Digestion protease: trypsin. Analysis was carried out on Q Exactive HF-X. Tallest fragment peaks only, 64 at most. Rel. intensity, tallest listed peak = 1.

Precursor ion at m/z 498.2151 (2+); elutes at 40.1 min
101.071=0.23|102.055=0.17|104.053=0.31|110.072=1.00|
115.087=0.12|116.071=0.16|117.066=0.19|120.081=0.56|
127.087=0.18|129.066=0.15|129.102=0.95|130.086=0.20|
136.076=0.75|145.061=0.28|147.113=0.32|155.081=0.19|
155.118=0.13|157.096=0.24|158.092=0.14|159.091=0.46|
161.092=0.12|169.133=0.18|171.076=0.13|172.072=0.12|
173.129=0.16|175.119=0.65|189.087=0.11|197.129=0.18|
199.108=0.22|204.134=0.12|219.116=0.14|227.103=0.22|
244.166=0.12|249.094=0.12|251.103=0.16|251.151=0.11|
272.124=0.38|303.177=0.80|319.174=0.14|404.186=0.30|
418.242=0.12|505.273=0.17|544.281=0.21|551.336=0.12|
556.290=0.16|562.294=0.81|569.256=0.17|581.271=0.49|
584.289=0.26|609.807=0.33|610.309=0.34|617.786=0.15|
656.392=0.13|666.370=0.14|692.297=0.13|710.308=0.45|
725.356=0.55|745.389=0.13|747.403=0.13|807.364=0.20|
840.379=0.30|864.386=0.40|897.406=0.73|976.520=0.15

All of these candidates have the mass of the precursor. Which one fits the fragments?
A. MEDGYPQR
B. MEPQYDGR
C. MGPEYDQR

MGPEYDQR, listed as C.

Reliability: 0.99
Peak identities:
ion	m/z
y1	175.12
y2	303.18
y4	581.27
y5	710.31
y6	807.36
y6++	404.19
y7	864.39
y1-NH3	158.09
y5-H2O	692.30
immonium Q	101.07
immonium E	102.06
immonium M	104.05
immonium Y	136.08
Further peaks fit a co-eluting peptide: VGDYGSVSGR, 2+, precursor 498.74. Ions: b2 157.10, b3 272.12, y3 319.17, y4 418.24, y5 505.27, y6 562.29, y7 725.36, y9 897.41